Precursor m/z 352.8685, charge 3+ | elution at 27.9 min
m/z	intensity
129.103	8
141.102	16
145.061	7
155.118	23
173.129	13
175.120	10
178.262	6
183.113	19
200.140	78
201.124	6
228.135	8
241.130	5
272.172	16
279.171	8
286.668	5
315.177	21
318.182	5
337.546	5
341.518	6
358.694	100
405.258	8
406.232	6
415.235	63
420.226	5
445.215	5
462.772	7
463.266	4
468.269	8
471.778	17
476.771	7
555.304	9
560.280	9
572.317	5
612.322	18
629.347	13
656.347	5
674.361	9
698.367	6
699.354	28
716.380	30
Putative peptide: NIISGSGRPR
Probability: 99%
Modifications: none
Theoretical neutral mass: 1055.5836 Da
Share of listed intensity explained: 78%
Bonds covered: 7 of 9
Protein match: HIRA-interacting protein 3 (HIRIP3, Q9BW71)
Residues: 497-506
Precursor neutral mass: 1055.584 Da
Fragment ions: internal SG (145.061), internal IS-CO (173.129), y1 (175.120), internal IS-H2O (183.113), a2 (200.140), internal IS (201.124), b2 (228.135), y2 (272.172), y5²⁺ (286.668), y6²⁺ (315.177), y7²⁺ (358.694), y8-H2O²⁺ (406.232), y8²⁺ (415.235), y9-H2O²⁺ (462.772), y9-NH3²⁺ (463.266), y4-NH3 (468.269), y9²⁺ (471.778), y5-NH3 (555.304), y6-NH3 (612.322), y6 (629.347), y7-H2O (698.367), y7-NH3 (699.354), y7 (716.380)

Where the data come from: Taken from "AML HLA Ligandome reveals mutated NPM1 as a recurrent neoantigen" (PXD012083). The sample was prepared from Homo sapiens. Sample details: clinical group: acute myeloid leukemia; extract: HLA-bound peptides (immunoprecipitation). The experiment did not involve protease digestion of the sample. Dissociation method: HCD.